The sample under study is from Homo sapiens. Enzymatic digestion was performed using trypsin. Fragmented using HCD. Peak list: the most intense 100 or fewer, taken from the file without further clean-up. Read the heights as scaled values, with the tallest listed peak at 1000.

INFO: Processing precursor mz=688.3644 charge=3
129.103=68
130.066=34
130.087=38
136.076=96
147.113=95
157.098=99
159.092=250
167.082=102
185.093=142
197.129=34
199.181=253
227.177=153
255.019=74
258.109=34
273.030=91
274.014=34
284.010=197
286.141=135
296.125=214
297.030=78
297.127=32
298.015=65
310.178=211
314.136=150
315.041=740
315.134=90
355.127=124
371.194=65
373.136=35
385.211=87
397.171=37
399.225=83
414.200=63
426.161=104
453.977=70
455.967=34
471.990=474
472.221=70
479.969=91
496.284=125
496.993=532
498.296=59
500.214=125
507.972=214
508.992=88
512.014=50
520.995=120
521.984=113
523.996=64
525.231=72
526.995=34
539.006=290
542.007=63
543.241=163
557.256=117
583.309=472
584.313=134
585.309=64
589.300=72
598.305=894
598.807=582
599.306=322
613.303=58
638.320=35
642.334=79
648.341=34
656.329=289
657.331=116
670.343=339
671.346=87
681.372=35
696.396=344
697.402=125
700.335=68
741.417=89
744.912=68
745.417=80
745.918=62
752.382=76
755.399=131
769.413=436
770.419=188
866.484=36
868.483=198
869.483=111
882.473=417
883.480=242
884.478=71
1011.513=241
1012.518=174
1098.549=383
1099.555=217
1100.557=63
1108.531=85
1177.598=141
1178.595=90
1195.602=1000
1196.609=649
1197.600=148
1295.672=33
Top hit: IIEQDGIVPSEWLSSVYK
Est. probability: 65%
Alternative assignments: IIEQDAVVPSEWLSSVYK (35%)
Different peptides fit this precursor.
Labelled peaks, taking the likeliest candidate:
m/z 147.113: y1
m/z 310.178: y2
m/z 496.284: y4
m/z 583.309: y5
m/z 696.396: y6
m/z 882.473: y7
m/z 1011.513: y8
m/z 1098.549: y9
m/z 1195.602: y10
m/z 598.305: y10++
m/z 227.177: b2
m/z 656.329: b6
m/z 769.413: b7
m/z 868.483: b8
m/z 129.103: y1-H2O
m/z 130.087: y1-NH3
m/z 1177.598: y10-H2O
m/z 589.300: y10-H2O++
m/z 638.320: b6-H2O
m/z 752.382: b7-NH3
m/z 199.181: a2
m/z 741.417: a7
m/z 157.098: int. PS-CO
m/z 167.082: int. PS-H2O
m/z 185.093: int. PS
m/z 197.129: int. VP
m/z 258.109: int. EQ
m/z 286.141: int. DGI
m/z 296.125: int. PSE-H2O
m/z 314.136: int. PSE
m/z 355.127: int. EQD-H2O
m/z 371.194: int. IEQ
m/z 373.136: int. EQD
m/z 385.211: int. DGIV
m/z 414.200: int. QDGI
m/z 500.214: int. PSEW
m/z 613.303: int. PSEWL
m/z 700.335: int. PSEWLS
m/z 136.076: imm(Y)
m/z 159.092: imm(W)
m/z 297.127: int. PSE-H2O iso1
m/z 584.313: y5 iso1
m/z 598.807: y10++ iso1
m/z 599.306: y10++ iso2
m/z 657.331: b6 iso1
m/z 697.402: y6 iso1
m/z 770.419: b7 iso1
m/z 869.483: b8 iso1
m/z 883.480: y7 iso1
m/z 884.478: y7 iso2
m/z 1012.518: y8 iso1
m/z 1099.555: y9 iso1
m/z 1100.557: y9 iso2
m/z 1178.595: y10-H2O iso1
m/z 1196.609: y10 iso1